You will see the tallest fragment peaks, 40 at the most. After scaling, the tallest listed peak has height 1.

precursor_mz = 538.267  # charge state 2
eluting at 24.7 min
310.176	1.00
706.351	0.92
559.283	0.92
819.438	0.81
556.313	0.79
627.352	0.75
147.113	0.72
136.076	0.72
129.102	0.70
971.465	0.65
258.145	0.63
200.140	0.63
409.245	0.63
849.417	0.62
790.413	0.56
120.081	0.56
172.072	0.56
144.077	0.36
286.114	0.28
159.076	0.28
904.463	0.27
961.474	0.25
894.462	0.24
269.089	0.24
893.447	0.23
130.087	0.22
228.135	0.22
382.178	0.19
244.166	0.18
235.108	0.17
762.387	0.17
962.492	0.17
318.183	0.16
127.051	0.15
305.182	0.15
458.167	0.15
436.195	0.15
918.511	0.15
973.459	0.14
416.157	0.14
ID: NGNYAFVYK
Reliability: 99%
Mods: none; Elemental formula: C51H70N12O14; Share of listed intensity explained: 54%; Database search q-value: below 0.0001; Protein match: alpha-L-fucosidase (Celly_0449, F0R9G2); Position in protein: 484-492; Organism: Cellulophaga lytica; Observed mass: 1074.519 Da; Order not shown by the fragments: none
Interpreted peaks: 310.176 is y2, 556.313 is y4, 627.352 is y5, 147.113 is y1, 136.076 is Imm-Y, 129.102 is y1-H2O, 409.245 is y3, 790.413 is y6, 120.081 is Imm-F, 172.072 is b2, 144.077 is a2, 286.114 is b3, 904.463 is y7, 961.474 is y8, 269.089 is b3-NH3, 130.087 is y1-NH3, 382.178 is internal-YAF, 235.108 is internal-YA, 318.183 is internal-AFV

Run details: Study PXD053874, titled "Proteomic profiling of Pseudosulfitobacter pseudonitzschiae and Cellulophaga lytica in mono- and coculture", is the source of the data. The study covers Cellulophaga lytica and Pseudosulfitobacter pseudonitzschiae. Experimental condition: material: cells from agar colonies; medium: RMAR agar (1.2% agar). The sample was digested using trypsin. Peptides were fragmented with HCD and the spectra were recorded on Orbitrap Exploris 480.